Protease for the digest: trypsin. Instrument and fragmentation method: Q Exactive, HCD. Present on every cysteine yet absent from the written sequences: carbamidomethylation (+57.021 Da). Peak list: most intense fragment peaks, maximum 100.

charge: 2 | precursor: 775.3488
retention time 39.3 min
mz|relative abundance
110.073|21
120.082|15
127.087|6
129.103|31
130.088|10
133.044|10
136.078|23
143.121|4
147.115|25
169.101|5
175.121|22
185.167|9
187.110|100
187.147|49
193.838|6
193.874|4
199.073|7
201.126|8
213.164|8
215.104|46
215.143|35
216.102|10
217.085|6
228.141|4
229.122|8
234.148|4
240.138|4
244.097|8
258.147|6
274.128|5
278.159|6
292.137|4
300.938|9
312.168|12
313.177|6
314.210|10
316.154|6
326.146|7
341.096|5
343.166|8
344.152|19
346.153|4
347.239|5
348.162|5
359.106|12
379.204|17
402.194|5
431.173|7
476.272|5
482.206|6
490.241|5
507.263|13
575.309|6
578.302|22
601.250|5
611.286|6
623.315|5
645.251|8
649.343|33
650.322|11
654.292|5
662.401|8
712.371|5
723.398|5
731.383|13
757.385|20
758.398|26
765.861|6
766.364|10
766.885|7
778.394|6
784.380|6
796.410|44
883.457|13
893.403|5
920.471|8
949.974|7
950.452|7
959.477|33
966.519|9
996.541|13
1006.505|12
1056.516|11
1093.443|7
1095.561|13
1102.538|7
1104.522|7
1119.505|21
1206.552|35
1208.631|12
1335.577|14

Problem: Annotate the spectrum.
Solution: y1 (147.115) | y2 (278.159) | y3 (379.204) | y4 (507.263) | y5 (578.302) | y6 (649.343) | y7 (796.410) | y8 (959.477) | y9 (1119.505) | y10 (1206.552) | y11 (1335.577) | b2 (215.104) | b3 (344.152) | b4 (431.173) | y1-H2O (129.103) | y1-NH3 (130.088) | y4-NH3 (490.241) | y7-H2O (778.394) | a2 (187.110) | a3 (316.154) | imm(F) (120.082) | imm(C(cam)) (133.044) | imm(Y) (136.078)

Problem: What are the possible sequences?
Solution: DVESCYFAAQTMK
Assignment confidence: firm

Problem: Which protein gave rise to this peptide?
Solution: Transportin-3 (TNPO3, Q9Y5L0), residues 56 to 68.

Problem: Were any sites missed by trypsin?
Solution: None present.